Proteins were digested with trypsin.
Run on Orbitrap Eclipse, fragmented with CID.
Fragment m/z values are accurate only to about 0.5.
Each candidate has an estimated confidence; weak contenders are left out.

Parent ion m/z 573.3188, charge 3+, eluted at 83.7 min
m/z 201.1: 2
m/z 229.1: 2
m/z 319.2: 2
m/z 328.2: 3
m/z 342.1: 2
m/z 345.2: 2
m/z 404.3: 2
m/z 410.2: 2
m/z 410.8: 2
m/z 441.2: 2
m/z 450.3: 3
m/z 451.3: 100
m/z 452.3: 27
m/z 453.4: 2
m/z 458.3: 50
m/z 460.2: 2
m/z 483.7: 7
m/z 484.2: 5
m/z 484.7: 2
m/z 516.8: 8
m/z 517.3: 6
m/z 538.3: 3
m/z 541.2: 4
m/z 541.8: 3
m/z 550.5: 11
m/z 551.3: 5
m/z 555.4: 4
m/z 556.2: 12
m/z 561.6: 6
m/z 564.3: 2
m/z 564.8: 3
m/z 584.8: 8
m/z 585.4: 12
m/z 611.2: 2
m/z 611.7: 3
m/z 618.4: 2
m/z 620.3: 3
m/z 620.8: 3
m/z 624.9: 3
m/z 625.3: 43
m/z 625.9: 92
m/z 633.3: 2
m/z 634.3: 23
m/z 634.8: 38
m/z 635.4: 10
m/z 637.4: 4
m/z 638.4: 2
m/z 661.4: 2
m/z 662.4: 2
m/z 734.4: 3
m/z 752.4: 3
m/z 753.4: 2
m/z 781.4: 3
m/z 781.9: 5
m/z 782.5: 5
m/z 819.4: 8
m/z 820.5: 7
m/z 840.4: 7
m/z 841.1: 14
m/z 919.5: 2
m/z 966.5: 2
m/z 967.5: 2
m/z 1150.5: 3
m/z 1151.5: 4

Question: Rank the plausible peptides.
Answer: (+304.21)-VGGDWFDSVK(+304.21), 99%

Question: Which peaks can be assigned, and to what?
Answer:
- 404.3: b1
- 410.2: b5++
- 450.3: y5++
- 451.3: y1
- 452.3: y1 isotope
- 483.7: b6++
- 541.2: b7++
- 550.5: y2
- 551.3: y2 isotope
- 584.8: b8++
- 625.3: b9-H2O++
- 633.3: b4
- 634.8: b9++
- 637.4: y3
- 638.4: y3 isotope
- 734.4: y4-H2O
- 752.4: y4
- 753.4: y4 isotope
- 819.4: b5
- 966.5: b6
- 1150.5: b8-H2O

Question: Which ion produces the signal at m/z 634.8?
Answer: Ion: b9++. m/z: 634.8. Corresponds to the first 9 residues (VGGDWFDSV), charge 2+.

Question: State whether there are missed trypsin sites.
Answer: None.

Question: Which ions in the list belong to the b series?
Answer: b1, b4, b5, b6, b7, b8 and b9.